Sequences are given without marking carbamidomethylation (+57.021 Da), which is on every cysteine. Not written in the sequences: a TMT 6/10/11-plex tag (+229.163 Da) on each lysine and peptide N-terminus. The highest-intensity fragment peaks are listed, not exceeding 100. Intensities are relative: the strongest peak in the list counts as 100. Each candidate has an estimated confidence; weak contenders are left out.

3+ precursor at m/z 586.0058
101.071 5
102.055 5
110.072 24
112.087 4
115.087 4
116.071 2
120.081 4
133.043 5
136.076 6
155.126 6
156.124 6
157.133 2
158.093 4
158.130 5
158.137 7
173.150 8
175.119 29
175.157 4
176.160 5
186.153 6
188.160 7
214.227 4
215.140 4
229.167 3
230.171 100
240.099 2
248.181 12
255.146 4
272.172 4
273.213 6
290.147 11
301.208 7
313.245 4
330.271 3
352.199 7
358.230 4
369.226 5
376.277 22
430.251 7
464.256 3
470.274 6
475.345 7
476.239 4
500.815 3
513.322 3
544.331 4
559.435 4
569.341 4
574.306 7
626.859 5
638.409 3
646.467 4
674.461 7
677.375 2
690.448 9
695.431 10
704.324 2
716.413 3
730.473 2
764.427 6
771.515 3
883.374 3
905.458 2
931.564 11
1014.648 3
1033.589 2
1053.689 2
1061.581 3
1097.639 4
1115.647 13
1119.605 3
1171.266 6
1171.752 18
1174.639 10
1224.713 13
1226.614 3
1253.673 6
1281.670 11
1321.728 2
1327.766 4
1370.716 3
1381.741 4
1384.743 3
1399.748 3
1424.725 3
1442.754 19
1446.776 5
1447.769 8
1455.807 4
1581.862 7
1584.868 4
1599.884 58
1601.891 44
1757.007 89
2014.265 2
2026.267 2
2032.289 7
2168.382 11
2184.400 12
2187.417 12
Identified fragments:
y1 +K 376.277
y2 +V 475.345
y3 +Y 638.409
y4 +G 695.431
y8 1455.807
b1 +A 301.208
b2 +E 430.251
b4 +CN 704.324
b5 +K 1061.581
b7 +GY 1281.670
a1 273.213
a5 1033.589
a7 1253.673
immonium E 102.055
immonium C(cam) 133.043
immonium Y 136.076
tag ion 230.171
Proposed sequence: AECNKGYVK
ID confidence: 0.90
Mods: only the fixed ones
Monoisotopic mass: 1754.9958 Da
Cleavages seen: 7 of 8
Neutral mass: 1754.996 Da
Residues whose order the peaks leave open: C3-N4

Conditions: The sample was sourced from Homo sapiens. Sample details: strain: iPSC line with NKX2-1 GFP and SFTPC tdTomato reporters; material: iPSC-derived alveolar epithelial type 2 cells; genotype: doxycycline-inducible KRAS G12D in AAVS1; extract: whole proteome; tmt mix: doxycycline vs vehicle. The sample was digested using trypsin. Instrument of acquisition: Q Exactive HF-X. Multiply charged fragments may be listed at their singly charged m/z, since the data were charge-deconvoluted.